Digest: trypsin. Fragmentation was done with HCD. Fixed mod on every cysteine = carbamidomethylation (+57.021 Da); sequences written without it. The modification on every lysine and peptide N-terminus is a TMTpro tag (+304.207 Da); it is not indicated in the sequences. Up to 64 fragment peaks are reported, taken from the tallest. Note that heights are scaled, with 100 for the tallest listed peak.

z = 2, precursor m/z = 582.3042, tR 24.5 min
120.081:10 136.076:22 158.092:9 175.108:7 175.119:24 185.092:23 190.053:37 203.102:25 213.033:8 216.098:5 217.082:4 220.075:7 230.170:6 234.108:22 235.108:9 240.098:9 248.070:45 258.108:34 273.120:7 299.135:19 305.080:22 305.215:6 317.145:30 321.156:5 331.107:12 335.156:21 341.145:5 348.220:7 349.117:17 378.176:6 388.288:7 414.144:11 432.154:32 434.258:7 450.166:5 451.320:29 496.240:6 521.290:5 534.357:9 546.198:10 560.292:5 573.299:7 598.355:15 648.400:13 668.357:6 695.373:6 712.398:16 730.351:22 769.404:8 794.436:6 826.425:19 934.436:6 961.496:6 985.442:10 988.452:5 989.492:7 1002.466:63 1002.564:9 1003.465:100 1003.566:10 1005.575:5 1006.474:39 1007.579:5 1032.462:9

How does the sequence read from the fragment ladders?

Taking the precursor at m/z 582.3042 with its charge of 2+, we get a neutral mass of 1162.594 Da.

The b series is read from the N-terminus and starts from a proton (1.007):
b1 434.258: +433.251 = E with the terminal +304.21
b2 521.290: +87.032 = S
b3 668.357: +147.067 = F
b4 769.404: +101.047 = T
b5 826.425: +57.021 = G
b6 989.492: +163.067 = Y
Mass difference, last b ion to MH+ minus H2O: 156.10 = R

The assignment is ESFTGYR, and calculation gives its mass as 1162.594 Da.

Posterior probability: 98%
Fragment matches: 120.081 imm. F | 136.076 imm. Y | 158.092 y1-NH3 | 175.119 y1 | 305.215 intact tag | 321.156 y2-NH3 | 378.176 y3-NH3 | 434.258 b1 | 521.290 b2 | 573.299 precursor-H2O++ | 668.357 b3 | 730.351 y6 | 769.404 b4 | 826.425 b5 | 961.496 a6 | 989.492 b6